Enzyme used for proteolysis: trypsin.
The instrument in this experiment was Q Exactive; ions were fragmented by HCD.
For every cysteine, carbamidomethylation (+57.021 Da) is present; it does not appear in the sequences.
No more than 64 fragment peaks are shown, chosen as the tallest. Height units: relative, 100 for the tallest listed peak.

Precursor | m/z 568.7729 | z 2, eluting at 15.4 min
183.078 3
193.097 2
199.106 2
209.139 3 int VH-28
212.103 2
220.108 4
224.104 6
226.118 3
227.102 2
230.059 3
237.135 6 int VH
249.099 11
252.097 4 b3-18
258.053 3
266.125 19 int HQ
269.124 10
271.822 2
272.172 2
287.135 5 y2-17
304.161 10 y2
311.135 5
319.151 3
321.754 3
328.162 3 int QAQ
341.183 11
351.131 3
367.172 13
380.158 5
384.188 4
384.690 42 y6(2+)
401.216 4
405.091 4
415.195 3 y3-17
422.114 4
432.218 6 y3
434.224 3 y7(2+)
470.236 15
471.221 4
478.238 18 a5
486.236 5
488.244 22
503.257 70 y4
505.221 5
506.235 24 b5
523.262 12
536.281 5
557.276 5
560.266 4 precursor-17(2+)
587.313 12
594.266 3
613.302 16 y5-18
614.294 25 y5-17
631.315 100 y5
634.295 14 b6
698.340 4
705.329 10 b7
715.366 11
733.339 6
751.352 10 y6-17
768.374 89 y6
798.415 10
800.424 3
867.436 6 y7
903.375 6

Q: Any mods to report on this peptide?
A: Yes. The peptide carries the following: cyclisation to pyroglutamate on the N-terminus.

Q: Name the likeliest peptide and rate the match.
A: {"[-17.0265]-QSAVHQAQER": "very likely, 90%"}

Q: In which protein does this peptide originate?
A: Uncharacterized protein (LMXM_16_0660, E9AQM5), residues 421 to 430.

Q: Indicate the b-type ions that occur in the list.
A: b5, b6 and b7.